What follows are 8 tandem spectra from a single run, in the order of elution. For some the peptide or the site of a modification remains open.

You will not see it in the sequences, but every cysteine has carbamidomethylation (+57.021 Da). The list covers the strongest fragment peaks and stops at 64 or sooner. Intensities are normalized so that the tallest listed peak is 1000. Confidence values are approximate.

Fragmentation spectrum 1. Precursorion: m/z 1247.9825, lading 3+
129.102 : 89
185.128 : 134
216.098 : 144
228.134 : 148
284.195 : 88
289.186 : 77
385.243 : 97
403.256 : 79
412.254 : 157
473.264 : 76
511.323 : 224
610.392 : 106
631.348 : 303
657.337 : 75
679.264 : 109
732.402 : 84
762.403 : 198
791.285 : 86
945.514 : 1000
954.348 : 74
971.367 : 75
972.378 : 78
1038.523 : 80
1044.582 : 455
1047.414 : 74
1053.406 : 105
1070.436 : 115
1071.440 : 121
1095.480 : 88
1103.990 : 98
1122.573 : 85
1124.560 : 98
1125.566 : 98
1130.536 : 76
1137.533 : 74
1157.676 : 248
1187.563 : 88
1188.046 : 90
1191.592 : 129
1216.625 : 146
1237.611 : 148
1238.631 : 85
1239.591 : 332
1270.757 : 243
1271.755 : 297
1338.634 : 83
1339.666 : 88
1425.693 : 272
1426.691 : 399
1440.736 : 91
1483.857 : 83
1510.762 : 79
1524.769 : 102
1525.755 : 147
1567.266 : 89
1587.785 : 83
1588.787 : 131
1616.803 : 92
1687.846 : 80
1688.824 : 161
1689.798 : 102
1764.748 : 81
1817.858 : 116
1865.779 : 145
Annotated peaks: 289.186 y3 +AAK; 945.514 y9; 473.264 y9++; 1044.582 y10 +V; 1157.676 y11 +I; 1270.757 y12 +L; 1483.857 y15 +GGV; 185.128 b2 +AL; 284.195 b3 +V; 412.254 b4 +Q; 511.323 b5 +V; 610.392 b6 +V; 1440.736 b13; 1587.785 b14 +F; 129.102 y1-H2O; 657.337 int(PQNFAV); 1271.755 y12 13C; 1588.787 b14 13C
Candidate peptides:
1. ALVQVVNCN[+0.9840]GERVFDGELQEGGVLIVPQNFAVAAK (0.35)
2. ALVQVVN[+0.9840]CNGERVFDGELQEGGVLIVPQNFAVAAK (0.05)
The peaks do not settle the modification site.

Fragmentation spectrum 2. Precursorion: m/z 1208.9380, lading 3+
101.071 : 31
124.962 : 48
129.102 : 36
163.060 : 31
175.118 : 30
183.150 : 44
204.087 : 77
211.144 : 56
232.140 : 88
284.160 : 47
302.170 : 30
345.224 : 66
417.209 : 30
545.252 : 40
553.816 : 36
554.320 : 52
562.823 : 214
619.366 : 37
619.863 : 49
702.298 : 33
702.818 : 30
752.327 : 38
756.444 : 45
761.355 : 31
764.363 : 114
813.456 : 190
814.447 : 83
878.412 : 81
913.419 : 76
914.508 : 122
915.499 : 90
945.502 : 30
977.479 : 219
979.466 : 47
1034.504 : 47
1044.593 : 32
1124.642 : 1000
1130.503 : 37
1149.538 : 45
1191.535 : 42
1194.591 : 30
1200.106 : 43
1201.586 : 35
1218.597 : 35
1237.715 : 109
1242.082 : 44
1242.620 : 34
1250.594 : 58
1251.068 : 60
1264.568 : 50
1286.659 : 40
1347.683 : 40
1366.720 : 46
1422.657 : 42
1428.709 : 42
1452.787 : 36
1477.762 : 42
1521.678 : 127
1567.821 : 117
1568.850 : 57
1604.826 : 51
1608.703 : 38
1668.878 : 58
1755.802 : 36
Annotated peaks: 175.118 y1 +R; 232.140 y2 +G; 345.224 y3 +I; 756.444 y7; 813.456 y8 +G; 914.508 y9 +T; 1124.642 y11 +PL; 562.823 y11++; 1237.715 y12 +I; 619.366 y12++; 1567.821 y15 +DSQ; 1668.878 y16 +T; 764.363 b8; 878.412 b9 +N; 977.479 b10 +V; 1034.504 b11 +G; 1149.538 b12 +D; 1264.568 b13 +D; 1521.678 b16 +GTV; 761.355 b16++; 1608.703 b17 +S; 1755.802 b18 +F; 1250.594 b25++; 553.816 y11-H2O++; 554.320 y11-NH3++; 1286.659 y25-H2O++; 702.818 b15-H2O++; 913.419 b19-NH3++; 1242.082 b25-NH3++; 183.150 int(IP-CO); 211.144 int(IP); 284.160 int(SIT-H2O); 302.170 int(SIT); 101.071 Imm-Q; 619.863 y12++ 13C
Candidate peptides:
1. HAGDLGNVNVGDDGTVSFSITDSQIPLTGPNSIIGR with an M+1 precursor (0.98)
Modified residues: none
Explained intensity: 73%
Stretches of unproven order: H1-V8, G14-V16, S19-I20, D22-Q24, P26-L27, P30-I33

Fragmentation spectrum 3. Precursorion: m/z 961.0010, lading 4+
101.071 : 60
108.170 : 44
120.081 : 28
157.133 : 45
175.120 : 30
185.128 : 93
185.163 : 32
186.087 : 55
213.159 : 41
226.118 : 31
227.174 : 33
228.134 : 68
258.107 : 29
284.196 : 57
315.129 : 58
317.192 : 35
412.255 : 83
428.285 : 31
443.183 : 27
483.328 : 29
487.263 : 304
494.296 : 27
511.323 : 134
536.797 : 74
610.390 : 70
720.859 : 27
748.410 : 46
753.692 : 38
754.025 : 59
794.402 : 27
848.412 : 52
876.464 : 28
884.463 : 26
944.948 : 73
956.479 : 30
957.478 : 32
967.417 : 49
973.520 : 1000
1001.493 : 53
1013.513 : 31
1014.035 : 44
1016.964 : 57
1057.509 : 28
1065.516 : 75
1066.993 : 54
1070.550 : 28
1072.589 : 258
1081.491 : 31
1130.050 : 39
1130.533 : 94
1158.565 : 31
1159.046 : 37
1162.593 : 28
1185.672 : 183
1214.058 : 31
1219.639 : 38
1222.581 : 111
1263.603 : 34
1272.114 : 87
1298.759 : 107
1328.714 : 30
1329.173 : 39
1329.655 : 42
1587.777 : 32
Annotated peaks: 175.120 y1 +R; 317.192 y3 +AA; 748.410 y7; 876.464 y8 +Q; 973.520 y9 +P; 487.263 y9++; 1072.589 y10 +V; 536.797 y10++; 1185.672 y11 +I; 1298.759 y12 +L; 1328.714 y24++; 1219.639 y33+++; 185.128 b2 +AL; 284.196 b3 +V; 412.255 b4 +Q; 511.323 b5 +V; 610.390 b6 +V; 884.463 b8 +NC; 720.859 b13++; 1587.777 b14 +F; 794.402 b14++; 944.948 b17++ +DGE; 1001.493 b18++ +L; 1065.516 b19++ +Q; 1130.050 b20++ +E; 1158.565 b21++ +G; 1222.581 b22++ +Q; 1272.114 b23++ +V; 494.296 b5-NH3; 1214.058 b22-NH3++; 1263.603 b23-NH3++; 157.133 a2; 483.328 a5; 956.479 precursor-H2O++++; 185.163 int(LV-CO); 186.087 int(GQ); 213.159 int(LV); 226.118 int(PQ); 227.174 int(LI); 228.134 int(VQ); 258.107 int(QE); 315.129 int(QEG); 101.071 Imm-Q; 120.081 Imm-F
Candidate peptides:
1. ALVQVVNCN[+0.9840]GERVFDGELQEGQVLIVPQNFAVAAR (0.90)
Modified residues: deamidation on N9
Explained intensity: 82%
Stretches of unproven order: A1-L2, N7-C8, N9-E11, R12-V13, D15-E17, N29-V32

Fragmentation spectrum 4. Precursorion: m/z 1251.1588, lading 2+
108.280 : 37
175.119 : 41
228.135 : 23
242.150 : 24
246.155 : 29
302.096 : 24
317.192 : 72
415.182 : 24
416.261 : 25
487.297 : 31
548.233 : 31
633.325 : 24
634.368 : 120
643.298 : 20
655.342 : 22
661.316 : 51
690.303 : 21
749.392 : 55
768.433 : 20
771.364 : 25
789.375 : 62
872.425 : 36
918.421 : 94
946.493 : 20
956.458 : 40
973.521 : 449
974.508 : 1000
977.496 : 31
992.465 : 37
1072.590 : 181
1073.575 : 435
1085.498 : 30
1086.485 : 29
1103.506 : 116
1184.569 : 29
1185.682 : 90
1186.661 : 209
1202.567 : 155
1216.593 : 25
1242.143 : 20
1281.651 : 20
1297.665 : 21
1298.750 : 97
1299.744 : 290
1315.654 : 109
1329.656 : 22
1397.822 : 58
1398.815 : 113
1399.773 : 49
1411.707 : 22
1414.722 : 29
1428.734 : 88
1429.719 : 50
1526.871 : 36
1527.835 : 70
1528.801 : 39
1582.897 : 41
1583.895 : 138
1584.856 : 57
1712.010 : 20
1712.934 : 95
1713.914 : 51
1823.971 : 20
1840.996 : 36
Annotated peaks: 175.119 y1 +R; 246.155 y2 +A; 317.192 y3 +A; 416.261 y4 +V; 487.297 y5 +A; 634.368 y6 +F; 749.392 y7 +N[+0.9840]; 974.508 y9 +PQ; 1073.575 y10 +V; 1186.661 y11 +I; 1299.744 y12 +L; 1398.815 y13 +V; 1526.871 y14 +Q; 1583.895 y15 +G; 1712.934 y16 +E; 1840.996 y17 +Q; 548.233 b5; 661.316 b6 +L; 789.375 b7 +Q; 918.421 b8 +E; 1103.506 b10 +GQ; 1202.567 b11 +V; 1315.654 b12 +L; 1428.734 b13 +I; 1823.971 y17-NH3; 771.364 b7-H2O; 1085.498 b10-H2O; 1086.485 b10-NH3; 1184.569 b11-H2O; 1411.707 b13-NH3; 633.325 a6; 1242.143 precursor-H2O++; 228.135 int(QV); 242.150 int(LQ); 302.096 int(DGE); 415.182 int(DGEL)
Candidate peptides:
1. VFDGELQEGQVLIVPQN[+0.9840]FAVAAR (0.95)
Modified residues: deamidation on N17
Explained intensity: 69%
Stretches of unproven order: V1-E5, P15-Q16

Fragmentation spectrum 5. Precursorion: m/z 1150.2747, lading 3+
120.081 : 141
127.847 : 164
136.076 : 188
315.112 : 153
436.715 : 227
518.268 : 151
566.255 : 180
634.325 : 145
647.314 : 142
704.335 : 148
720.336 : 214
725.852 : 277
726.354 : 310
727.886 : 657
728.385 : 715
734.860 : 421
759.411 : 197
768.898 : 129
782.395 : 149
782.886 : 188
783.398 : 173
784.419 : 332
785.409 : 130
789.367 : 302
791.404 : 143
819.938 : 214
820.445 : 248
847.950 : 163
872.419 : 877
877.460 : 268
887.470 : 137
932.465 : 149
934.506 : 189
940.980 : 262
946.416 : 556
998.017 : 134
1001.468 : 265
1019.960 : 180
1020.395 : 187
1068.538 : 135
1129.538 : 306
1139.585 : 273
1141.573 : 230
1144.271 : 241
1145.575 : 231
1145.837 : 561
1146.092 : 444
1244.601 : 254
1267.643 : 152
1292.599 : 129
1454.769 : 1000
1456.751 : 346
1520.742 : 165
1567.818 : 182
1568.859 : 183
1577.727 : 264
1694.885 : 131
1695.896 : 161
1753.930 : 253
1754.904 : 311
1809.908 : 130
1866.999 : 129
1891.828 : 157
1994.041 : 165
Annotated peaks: 759.411 y6; 887.470 y7 +Q; 1454.769 y12; 727.886 y12++; 784.419 y13++ +L; 819.938 y14++ +A; 1753.930 y15 +N[+0.9840]; 877.460 y15++; 1866.999 y16 +L; 1068.538 b10; 1139.585 b11 +A; 1267.643 b13 +GA; 634.325 b13++; 734.860 b15++ +NS; 791.404 b16++ +L; 1694.885 b17 +L; 847.950 b17++; 1809.908 b18 +N[+0.9840]; 940.980 b19++ +A; 1994.041 b20 +L; 1146.092 y21-H2O++; 725.852 b15-H2O++; 726.354 b15-NH3++; 782.395 b16-H2O++; 782.886 b16-NH3++; 932.465 b19-NH3++; 1144.271 precursor-NH3+++; 120.081 Imm-F; 728.385 y12++ 13C; 820.445 y14++ 13C; 1695.896 b17 13C
Candidate peptides:
1. TNDRPSIGNLAGANSLLN[+0.9840]ALPEEVIQHTFNLK with an M+1 precursor (0.90)
Modified residues: deamidation on N18
Explained intensity: 51%
Stretches of unproven order: T1-L10, G12-A13, N14-S15, P21-I25, H27-K32

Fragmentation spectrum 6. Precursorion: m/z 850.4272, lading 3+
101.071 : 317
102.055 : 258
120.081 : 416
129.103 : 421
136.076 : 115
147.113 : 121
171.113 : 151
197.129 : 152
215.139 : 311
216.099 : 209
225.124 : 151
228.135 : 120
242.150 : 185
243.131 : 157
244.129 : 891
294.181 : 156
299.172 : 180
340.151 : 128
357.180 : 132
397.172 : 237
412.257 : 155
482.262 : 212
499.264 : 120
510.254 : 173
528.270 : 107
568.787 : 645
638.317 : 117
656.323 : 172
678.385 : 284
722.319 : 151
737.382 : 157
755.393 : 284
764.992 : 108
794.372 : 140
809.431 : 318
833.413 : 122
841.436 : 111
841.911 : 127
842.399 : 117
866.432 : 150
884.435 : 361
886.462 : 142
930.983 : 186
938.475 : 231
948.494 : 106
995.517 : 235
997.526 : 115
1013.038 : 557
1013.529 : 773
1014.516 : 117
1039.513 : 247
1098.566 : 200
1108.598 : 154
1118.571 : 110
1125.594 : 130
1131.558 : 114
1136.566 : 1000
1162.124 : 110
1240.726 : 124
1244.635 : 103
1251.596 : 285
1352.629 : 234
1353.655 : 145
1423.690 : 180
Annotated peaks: 147.113 y1 +K; 294.181 y2 +F; 197.129 y3++ +V; 678.385 y6 +GLD; 809.431 y7 +M; 938.475 y8 +E; 1039.513 y9 +T; 1136.566 y10 +P; 568.787 y10++; 1251.596 y11 +D; 1352.629 y12 +T; 1423.690 y13 +A; 243.131 b2 +EL; 528.270 b5 +DGI; 656.323 b6 +Q; 755.393 b7 +V; 884.435 b8 +E; 997.526 b9 +L; 1125.594 b10 +Q; 129.103 y1-H2O; 1118.571 y10-H2O; 225.124 b2-H2O; 340.151 b3-H2O; 397.172 b4-H2O; 510.254 b5-H2O; 638.317 b6-H2O; 737.382 b7-H2O; 866.432 b8-H2O; 102.055 a1; 215.139 a2; 171.113 int(GI); 228.135 int(QV); 242.150 int(IQ); 299.172 int(GIQ); 357.180 int(QVE); 101.071 Imm-Q; 120.081 Imm-F
Candidate peptides:
1. ELDGIQVELQATDPTEMGLDVFK with an M+1 precursor (0.99)
Modified residues: none
Explained intensity: 61%
Stretches of unproven order: E1-L2, D3-I5, G18-D20

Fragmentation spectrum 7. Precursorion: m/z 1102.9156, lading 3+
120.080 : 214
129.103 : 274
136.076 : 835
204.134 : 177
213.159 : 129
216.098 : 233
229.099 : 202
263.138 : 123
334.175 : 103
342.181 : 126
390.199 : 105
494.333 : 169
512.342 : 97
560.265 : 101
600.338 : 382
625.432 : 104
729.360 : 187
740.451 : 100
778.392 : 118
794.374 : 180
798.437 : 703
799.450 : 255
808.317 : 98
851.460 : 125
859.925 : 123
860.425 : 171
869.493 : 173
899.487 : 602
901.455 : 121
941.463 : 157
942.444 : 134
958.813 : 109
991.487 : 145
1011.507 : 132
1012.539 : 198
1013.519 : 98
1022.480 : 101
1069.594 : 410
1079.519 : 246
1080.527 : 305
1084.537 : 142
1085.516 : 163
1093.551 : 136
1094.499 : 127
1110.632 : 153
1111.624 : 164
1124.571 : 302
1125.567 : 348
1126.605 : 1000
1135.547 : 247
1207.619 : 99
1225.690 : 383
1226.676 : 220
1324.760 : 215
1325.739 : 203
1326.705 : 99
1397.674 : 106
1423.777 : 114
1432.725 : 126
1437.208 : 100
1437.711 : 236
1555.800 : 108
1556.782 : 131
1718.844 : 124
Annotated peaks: 204.134 y2 +GK; 390.199 y4 +GE; 600.338 y6 +PL; 798.437 y8 +PT; 899.487 y9 +T; 1069.594 y11 +GI; 1126.605 y12 +G; 1225.690 y13 +V; 1324.760 y14 +V; 213.159 b2 +VL; 512.342 b5 +LSV; 625.432 b6 +L; 740.451 b7 +D; 869.493 b8 +E; 1110.632 b10 +LQ; 1555.800 b15; 1718.844 b16 +Y; 129.103 y1-H2O; 1437.711 y28-H2O++; 494.333 b5-H2O; 263.138 int(YV); 136.076 Imm-Y
Candidate peptides:
1. VLLSVLDELQGSEDGYYVVVGGITPTPLGEGK with an M+2 precursor (0.98)
Modified residues: none
Explained intensity: 49%
Stretches of unproven order: V1-L2, L3-V5, L9-Q10, G11-G15, Y17-V18, G22-I23, P25-T26, P27-L28, G29-E30, G31-K32

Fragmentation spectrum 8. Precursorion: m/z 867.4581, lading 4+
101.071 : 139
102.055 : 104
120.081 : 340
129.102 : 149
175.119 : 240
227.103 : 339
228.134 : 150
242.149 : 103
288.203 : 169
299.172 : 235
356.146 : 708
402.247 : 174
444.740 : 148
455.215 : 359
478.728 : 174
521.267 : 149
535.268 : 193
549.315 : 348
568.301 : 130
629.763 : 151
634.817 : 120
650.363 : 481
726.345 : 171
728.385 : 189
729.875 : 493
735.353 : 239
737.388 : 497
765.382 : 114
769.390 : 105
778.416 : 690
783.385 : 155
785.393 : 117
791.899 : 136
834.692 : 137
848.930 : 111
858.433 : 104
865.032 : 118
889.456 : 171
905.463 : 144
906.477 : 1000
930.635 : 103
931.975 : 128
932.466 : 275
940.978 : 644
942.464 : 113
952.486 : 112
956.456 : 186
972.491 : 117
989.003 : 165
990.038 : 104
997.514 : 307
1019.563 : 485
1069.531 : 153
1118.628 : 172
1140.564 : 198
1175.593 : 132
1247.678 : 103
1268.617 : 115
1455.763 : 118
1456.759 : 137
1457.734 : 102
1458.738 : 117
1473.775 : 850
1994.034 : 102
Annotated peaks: 175.119 y1 +R; 288.203 y2 +L; 402.247 y3 +N; 549.315 y4 +F; 650.363 y5 +T; 778.416 y6 +Q; 906.477 y7 +Q; 1019.563 y8 +I; 1118.628 y9 +V; 1247.678 y10 +E; 1473.775 y12 +PE; 737.388 y12++; 956.456 b9; 478.728 b9++; 1069.531 b10 +L; 535.268 b10++; 1140.564 b11 +A; 1268.617 b13 +GA; 634.817 b13++; 735.353 b15++ +NS; 791.899 b16++ +L; 905.463 b18++ +LN; 940.978 b19++ +A; 1994.034 b20 +L; 997.514 b20++; 889.456 y7-NH3; 444.740 y7-H2O++; 1455.763 y12-H2O; 1456.759 y12-NH3; 728.385 y12-H2O++; 726.345 b15-H2O++; 783.385 b16-NH3++; 931.975 b19-H2O++; 932.466 b19-NH3++; 989.003 b20-NH3++; 227.103 int(PE); 228.134 int(NL); 242.149 int(IQ); 299.172 int(NLA); 356.146 int(PEE); 455.215 int(PEEV); 568.301 int(PEEVI); 101.071 Imm-Q; 102.055 Imm-E; 120.081 Imm-F
Candidate peptides:
1. TN[+0.9840]DRPSIGNLAGANSLLNALPEEVIQQTFNLR (0.75)
2. TNDRPSIGN[+0.9840]LAGANSLLNALPEEVIQQTFNLR (0.15)
The peaks do not settle the modification site.

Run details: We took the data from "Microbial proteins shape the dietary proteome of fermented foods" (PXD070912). Bead-beating lysis in 5% SDS, S-Trap digestion with trypsin, 1 µg peptides on 75 cm PepMap C18 nanoLC, 140 min gradient, Orbitrap Exploris 480 DDA top-15. Recorded for this sample: material: tempeh; extract: SDS lysate, S-Trap tryptic peptides. The protease used was trypsin. The measurements used Orbitrap Exploris 480 as the mass spectrometer and HCD for fragmentation.